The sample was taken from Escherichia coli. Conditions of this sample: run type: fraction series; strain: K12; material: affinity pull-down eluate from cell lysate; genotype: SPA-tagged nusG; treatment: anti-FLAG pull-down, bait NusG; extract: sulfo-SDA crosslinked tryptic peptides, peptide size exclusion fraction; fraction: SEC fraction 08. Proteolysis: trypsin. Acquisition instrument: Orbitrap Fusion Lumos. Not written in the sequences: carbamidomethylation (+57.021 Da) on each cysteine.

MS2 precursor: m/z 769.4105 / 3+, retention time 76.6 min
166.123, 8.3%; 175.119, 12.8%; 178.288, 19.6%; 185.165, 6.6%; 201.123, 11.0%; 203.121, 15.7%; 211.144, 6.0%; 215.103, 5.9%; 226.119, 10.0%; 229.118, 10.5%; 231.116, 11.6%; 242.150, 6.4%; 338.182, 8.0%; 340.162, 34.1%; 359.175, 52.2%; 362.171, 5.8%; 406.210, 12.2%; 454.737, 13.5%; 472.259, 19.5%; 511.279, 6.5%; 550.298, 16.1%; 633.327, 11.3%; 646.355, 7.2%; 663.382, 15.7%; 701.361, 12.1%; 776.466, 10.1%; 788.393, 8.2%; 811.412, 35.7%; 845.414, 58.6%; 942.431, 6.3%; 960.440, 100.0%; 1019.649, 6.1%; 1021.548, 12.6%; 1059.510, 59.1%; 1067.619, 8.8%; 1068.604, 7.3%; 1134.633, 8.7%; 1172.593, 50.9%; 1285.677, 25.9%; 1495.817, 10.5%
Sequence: MVQIPQNPLILVDGSSYLYR
Posterior probability: 0.99
Mods: none; Precursor mass error: -1.9 ppm; Explained intensity: 81%; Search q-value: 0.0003; From protein: DNA polymerase I (polA, P00582); Location: 1-20; Protein's organism: Escherichia coli; Residues the ladder does not order: M1-V2, P5-N7, P8-L9, S16-L18
Assigned peaks:
ion	m/z
y1	175.119
a2	203.121
int IP	211.144
int VD	215.103
int PQ	226.119
b2	231.116
int QI	242.150
y2	338.182
int PQN	340.162
b3	359.175
b4	472.259
int PQNPL	550.298
int PQNPLI	663.382
y5	701.361
y6	788.393
b7	811.412
y7	845.414
y8-H2O	942.431
y8	960.440
b9	1021.548
y9	1059.510
b10	1134.633
y10	1172.593
y11	1285.677
y13	1495.817